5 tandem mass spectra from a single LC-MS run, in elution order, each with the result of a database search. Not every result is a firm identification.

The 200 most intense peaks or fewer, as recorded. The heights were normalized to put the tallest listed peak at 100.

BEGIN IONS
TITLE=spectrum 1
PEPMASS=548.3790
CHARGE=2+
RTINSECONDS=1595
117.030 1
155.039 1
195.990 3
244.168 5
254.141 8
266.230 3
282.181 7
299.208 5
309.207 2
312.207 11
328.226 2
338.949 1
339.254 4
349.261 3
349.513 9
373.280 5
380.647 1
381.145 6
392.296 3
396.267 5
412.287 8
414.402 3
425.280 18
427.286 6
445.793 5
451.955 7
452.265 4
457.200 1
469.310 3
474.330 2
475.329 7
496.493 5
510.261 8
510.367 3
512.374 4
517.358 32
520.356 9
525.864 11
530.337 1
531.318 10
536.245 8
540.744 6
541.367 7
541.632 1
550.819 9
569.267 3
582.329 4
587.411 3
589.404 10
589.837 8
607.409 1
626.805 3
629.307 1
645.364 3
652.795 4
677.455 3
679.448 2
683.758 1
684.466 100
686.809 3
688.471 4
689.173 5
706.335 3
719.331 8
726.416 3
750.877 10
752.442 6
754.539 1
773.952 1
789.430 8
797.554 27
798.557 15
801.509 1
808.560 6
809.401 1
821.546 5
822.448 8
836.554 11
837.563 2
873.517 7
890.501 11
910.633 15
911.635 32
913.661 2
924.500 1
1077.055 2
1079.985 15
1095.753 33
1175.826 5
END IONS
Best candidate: (cam)-KLIPITIIK
Confidence: about even
Close rivals: K(cam)LIPITIIK, less likely
The peaks do not settle the modification site.
Organism: Homo sapiens; Neutral mass: 1094.743 Da
Peak labels (best match):
282.181	b2-NH3
299.208	b2
328.226	internal ITI
373.280	y3
412.287	b3
474.330	y4
475.329	b8 2+
587.411	y5
684.466	y6
797.554	y7
798.557	y7 M+1
808.560	a7
836.554	b7
837.563	b7 M+1
910.633	y8
1095.753	parent

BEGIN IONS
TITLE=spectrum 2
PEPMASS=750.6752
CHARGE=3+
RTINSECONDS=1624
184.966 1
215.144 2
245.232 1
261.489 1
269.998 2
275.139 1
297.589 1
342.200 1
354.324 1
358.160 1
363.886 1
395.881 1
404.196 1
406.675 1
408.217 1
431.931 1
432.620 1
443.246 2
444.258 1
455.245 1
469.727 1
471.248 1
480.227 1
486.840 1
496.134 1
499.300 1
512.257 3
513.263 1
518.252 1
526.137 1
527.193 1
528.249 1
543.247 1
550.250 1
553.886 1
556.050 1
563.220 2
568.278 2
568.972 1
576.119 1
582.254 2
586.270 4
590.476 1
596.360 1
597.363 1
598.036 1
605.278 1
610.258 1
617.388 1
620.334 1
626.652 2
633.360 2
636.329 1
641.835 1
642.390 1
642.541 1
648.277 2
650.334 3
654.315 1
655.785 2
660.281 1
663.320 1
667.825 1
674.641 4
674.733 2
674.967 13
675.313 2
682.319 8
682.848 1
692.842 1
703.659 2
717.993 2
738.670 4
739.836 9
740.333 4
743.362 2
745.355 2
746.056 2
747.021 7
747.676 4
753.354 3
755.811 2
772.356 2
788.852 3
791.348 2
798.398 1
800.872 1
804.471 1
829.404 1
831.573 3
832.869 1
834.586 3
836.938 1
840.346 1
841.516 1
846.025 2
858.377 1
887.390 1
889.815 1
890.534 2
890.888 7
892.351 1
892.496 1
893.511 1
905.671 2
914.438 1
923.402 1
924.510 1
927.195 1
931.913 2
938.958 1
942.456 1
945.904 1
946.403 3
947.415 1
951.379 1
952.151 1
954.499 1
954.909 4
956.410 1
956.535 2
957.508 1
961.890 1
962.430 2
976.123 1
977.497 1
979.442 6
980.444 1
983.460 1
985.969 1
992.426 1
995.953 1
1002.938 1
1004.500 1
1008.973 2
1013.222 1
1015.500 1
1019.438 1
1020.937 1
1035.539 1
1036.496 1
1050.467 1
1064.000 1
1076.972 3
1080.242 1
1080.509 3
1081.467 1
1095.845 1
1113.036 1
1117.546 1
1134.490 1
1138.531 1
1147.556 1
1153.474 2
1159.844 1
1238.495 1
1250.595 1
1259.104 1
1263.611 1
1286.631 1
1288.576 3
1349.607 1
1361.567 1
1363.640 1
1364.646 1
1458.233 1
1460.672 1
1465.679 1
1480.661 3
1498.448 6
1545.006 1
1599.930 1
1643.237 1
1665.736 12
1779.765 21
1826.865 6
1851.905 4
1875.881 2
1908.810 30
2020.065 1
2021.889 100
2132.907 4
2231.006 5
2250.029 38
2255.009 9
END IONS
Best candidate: VELEDWN(deam)GRTSTADYAM(ox)FK
Confidence: almost certain
Close rivals: none close
Modified residues: deamidation on N7 and oxidation on M17; Chemical formula: C98H144N24O35S; Error: +4.0 ppm; Explained intensity: 43%; Organism: Homo sapiens; Neutral mass: 2249.004 Da
Peak labels:
342.200	b3
358.160	internal LED
471.248	b4
512.257	y4
513.263	y4 M+1
586.270	b5
675.313	y5
682.319	y12 2+
739.836	y13 2+
740.333	y13 2+ M+1
772.356	b6
800.872	y14-CH4SO 2+
832.869	y14 2+
887.390	b7
945.904	y16-H2O 2+
946.403	y16-NH3 2+
954.909	y16 2+
962.430	y8
1002.938	y17-NH3 2+
1288.576	b11
1363.640	y12
1364.646	y12 M+1
1460.672	b13
1779.765	y15
1908.810	y16
2021.889	y17
2132.907	y18-H2O

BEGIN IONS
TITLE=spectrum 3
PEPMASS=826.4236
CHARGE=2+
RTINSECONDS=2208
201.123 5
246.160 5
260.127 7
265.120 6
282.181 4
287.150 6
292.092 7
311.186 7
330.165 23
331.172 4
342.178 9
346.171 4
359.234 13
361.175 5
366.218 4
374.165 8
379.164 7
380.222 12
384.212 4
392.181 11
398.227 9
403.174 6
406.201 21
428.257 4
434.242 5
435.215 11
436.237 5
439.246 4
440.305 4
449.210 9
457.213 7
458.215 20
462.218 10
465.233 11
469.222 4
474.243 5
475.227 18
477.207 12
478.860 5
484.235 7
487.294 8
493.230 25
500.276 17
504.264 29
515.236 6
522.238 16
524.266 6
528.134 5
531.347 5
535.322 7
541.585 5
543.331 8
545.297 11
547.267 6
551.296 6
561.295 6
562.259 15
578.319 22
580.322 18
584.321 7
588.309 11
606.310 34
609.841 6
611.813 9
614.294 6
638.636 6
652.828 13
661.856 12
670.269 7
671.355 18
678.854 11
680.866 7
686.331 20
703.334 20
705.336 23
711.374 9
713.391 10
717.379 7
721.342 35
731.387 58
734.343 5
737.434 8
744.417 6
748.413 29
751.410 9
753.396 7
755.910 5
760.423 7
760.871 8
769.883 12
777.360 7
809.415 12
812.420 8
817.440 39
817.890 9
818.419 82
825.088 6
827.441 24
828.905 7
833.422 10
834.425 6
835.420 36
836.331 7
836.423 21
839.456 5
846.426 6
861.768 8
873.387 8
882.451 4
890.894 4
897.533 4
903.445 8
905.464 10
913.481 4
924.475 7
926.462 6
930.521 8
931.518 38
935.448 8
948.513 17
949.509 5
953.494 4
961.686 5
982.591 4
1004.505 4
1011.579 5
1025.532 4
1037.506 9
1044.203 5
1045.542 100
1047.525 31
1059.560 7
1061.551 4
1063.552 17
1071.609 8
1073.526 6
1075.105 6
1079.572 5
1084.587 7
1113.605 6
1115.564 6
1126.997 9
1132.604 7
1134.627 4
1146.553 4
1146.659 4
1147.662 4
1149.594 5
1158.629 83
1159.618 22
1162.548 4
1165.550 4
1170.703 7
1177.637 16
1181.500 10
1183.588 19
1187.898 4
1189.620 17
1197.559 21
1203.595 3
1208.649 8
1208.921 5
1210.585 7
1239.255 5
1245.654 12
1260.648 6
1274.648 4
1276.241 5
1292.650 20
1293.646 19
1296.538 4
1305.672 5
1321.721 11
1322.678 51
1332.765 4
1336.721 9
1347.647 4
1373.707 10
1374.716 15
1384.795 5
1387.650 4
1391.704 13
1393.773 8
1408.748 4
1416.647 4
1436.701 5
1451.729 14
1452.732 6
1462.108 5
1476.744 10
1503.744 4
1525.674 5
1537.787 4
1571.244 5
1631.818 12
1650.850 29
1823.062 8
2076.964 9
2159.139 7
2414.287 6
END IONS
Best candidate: SLEYLDLSFN(-nh3)QIAR
Confidence: more likely than not
Close rivals: SLEYLDLSFNQ(-nh3)IAR, less likely
The peaks do not settle the modification site.
Neutral mass: 1650.833 Da
Peak labels (best match):
201.123	b2
246.160	y2
330.165	b3
331.172	b3 M+1
359.234	y3
392.181	internal YLD
406.201	internal LEY
465.233	a4
475.227	b4-H2O
487.294	y4
493.230	b4
578.319	a5
580.322	y10 2+
584.321	y5
588.309	b5-H2O
606.310	b5
652.828	y11-H2O 2+
703.334	b6-H2O
721.342	b6
731.387	y6
818.419	y7
903.445	b8-H2O
913.481	y8-H2O
931.518	y8
1159.618	y10
1165.550	b10
1305.672	y11-NH3
1322.678	y11
1451.729	y12
1452.732	y12 M+1

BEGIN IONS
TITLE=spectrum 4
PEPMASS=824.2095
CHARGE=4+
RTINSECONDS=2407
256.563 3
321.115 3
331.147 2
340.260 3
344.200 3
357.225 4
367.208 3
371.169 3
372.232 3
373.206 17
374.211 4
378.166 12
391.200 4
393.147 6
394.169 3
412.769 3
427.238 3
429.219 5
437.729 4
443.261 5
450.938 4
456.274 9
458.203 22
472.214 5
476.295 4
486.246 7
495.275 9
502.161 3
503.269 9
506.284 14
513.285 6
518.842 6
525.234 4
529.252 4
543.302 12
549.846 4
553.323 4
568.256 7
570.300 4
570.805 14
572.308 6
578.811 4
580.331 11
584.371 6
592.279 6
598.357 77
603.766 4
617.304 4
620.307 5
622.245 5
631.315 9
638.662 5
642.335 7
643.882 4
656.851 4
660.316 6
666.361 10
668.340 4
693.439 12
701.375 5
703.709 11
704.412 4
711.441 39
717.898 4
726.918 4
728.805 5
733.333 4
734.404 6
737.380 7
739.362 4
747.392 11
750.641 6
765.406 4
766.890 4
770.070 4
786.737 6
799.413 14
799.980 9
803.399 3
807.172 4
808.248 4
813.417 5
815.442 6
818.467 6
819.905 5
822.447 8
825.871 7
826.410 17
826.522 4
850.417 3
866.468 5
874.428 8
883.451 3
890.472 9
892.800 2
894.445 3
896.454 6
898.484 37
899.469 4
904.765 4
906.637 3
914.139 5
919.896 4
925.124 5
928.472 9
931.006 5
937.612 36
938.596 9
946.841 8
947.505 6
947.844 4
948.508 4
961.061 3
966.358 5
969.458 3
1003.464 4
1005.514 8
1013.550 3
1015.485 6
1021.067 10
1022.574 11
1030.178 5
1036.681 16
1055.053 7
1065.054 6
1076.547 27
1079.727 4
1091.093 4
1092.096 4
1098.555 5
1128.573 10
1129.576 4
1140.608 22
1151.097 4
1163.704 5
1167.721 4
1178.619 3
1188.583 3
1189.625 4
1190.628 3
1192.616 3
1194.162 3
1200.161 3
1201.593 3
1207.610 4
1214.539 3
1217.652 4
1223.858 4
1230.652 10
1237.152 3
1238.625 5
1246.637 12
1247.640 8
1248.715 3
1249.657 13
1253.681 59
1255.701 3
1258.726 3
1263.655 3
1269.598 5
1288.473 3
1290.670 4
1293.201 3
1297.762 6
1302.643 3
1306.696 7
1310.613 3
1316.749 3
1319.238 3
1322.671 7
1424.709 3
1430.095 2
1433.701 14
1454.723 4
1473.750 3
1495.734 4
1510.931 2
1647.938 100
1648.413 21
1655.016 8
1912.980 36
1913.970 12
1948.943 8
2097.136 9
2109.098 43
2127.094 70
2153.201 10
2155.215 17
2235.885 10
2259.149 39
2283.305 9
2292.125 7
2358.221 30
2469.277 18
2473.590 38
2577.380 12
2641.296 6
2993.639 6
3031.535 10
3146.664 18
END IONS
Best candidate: (cam)-RVAEGTQVLELPFKGDDITMVLILPKPEK
Confidence: less likely
Close rivals: RVAE(cam)GTQVLELPFKGDDITMVLILPKPEK, less likely
The peaks do not settle the modification site.
Neutral mass: 3292.809 Da
Peak labels (best match):
340.260	internal LIL
344.200	internal MVL
367.208	b3-NH3
373.206	y3
374.211	y3 M+1
391.200	b7-H2O 2+
412.769	y7 2+
495.275	b4-H2O
506.284	b9 2+
513.285	b4
518.842	y9 2+
570.300	b5
570.805	b10 2+
584.371	y10 2+
598.357	y5
693.439	y6-H2O
711.441	y6
799.413	b7
890.472	b16-H2O 2+
898.484	b8
899.469	b16 2+
937.612	y8
1013.550	b18 2+
1021.067	y18 2+
1036.681	y9
1055.053	b19-H2O 2+
1140.608	b10
1167.721	y10
1253.681	b11
1912.980	b17
1913.970	b17 M+1
2109.098	b19-H2O
2127.094	b19
2283.305	y20

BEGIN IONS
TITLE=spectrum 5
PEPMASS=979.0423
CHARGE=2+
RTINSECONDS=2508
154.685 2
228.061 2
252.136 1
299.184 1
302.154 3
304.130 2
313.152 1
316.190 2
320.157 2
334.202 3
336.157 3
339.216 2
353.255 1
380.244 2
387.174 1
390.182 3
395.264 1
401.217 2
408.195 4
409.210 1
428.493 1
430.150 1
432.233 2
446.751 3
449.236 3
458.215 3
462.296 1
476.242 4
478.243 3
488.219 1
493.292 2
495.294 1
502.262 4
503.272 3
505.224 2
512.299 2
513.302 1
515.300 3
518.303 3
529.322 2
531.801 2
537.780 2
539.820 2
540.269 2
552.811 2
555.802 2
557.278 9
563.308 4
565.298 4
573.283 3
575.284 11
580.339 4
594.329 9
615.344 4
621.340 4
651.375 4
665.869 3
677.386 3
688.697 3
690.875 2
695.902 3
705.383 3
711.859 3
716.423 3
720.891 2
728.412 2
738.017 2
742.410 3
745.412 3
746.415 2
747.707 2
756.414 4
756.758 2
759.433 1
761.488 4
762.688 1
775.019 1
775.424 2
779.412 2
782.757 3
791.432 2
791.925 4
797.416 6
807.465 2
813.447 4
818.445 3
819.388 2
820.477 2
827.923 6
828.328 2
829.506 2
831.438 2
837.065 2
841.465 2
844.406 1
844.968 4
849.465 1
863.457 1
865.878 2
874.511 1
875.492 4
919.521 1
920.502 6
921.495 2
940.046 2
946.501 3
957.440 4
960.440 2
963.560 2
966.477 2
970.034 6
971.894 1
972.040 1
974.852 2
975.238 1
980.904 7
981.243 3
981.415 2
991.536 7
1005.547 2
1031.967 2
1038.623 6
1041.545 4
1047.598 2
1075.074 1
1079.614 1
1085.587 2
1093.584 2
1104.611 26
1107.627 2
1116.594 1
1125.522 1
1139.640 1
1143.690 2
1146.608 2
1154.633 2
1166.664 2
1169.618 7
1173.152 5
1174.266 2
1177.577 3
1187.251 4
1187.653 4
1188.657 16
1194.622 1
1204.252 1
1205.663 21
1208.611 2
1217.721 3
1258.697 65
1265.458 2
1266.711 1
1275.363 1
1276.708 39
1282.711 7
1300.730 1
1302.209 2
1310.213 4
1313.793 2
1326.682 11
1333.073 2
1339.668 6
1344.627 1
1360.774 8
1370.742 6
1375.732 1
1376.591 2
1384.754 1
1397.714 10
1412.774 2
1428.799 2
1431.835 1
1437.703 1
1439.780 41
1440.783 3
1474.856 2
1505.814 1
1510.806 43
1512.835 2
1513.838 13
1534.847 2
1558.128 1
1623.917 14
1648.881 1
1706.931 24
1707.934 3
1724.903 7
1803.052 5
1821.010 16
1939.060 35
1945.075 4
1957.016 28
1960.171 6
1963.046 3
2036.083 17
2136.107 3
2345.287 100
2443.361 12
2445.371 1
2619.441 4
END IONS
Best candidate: ASAGLLGAHAAAITAYALTLT
Confidence: more likely than not
Close rivals: none close
Neutral mass: 1956.070 Da
Peak labels:
316.190	y3-H2O
334.202	y3
336.157	internal TAY
495.294	b6-H2O
552.811	b13 2+
594.329	b14-H2O 2+
831.438	b10-H2O
849.465	b10
919.521	b20 2+
920.502	b11
970.034	parent-H2O 2+
991.536	b12
1104.611	b13
1187.653	b14-H2O
1205.663	b14
1258.697	b15-H2O
1276.708	b15
1439.780	b16
1440.783	b16 M+1
1510.806	b17
1623.917	b18
1706.931	b19-H2O
1707.934	b19-H2O M+1
1724.903	b19

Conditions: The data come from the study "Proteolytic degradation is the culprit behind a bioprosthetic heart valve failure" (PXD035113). Sample source (organism): Homo sapiens. Protein cleavage by trypsin. Data were collected on maXis.